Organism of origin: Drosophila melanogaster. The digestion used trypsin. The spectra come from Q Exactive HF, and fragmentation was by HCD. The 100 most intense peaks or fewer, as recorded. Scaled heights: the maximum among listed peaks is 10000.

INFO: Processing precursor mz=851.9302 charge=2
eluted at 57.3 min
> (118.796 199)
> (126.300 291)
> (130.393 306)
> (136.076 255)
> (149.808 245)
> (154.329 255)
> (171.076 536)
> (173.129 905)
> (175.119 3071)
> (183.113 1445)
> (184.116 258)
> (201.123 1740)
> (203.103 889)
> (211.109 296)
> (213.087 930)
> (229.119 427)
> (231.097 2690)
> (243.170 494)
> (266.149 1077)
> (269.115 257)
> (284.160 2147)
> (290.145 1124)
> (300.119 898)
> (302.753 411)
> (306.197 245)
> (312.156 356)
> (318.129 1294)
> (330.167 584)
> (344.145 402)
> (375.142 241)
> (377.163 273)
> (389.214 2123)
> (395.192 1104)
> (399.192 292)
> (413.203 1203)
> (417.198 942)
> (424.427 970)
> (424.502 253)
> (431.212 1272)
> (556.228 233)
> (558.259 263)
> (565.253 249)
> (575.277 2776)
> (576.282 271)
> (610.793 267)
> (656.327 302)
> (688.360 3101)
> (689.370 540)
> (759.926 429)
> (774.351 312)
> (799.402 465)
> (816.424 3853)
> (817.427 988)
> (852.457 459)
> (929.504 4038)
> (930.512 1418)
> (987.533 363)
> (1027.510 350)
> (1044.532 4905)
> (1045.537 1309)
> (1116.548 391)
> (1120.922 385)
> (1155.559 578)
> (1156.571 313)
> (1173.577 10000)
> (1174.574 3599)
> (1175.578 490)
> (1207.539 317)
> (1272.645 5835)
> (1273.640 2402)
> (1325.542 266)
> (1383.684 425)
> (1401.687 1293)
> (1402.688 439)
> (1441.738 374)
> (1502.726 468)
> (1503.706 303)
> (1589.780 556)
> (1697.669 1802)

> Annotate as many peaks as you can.
y1 +R 175.119, y2 +D 290.145, y3 +V 389.214, y4 +E(+57.02) 575.277, y5 +L 688.360, y6 +Q 816.424, y7 +L 929.504, y8 +D 1044.532, y9 +E 1173.577, y10 +V 1272.645, y11 +E 1401.687, y12 +T 1502.726, y13 +S 1589.780, b2 +LS 201.123, b4 +TE 431.212, b7 +VED 774.351, y6-NH3 799.402, y8-NH3 1027.510, y9-H2O 1155.559, y11-H2O 1383.684, b2-H2O 183.113, b3-H2O 284.160, b4-H2O 413.203, a2 173.129, int TE-CO 203.103, int EV-H2O 211.109, int TE-H2O 213.087, int EV 229.119, int TE 231.097, int STE-H2O 300.119, int TEV-H2O 312.156, int STE 318.129, int TEV 330.167, int VED 344.145, int STEV 417.198, b2-H2O M+1 184.116, y4 M+1 576.282, y6 M+1 817.427, y7 M+1 930.512, y8 M+1 1045.537, y9-H2O M+1 1156.571, y9 M+1 1174.574, y9 M+2 1175.578, y10 M+1 1273.640, y11 M+1 1402.688

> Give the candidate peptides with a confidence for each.
1) LSTEVEDLQLE(+57.02)VDR [0.90]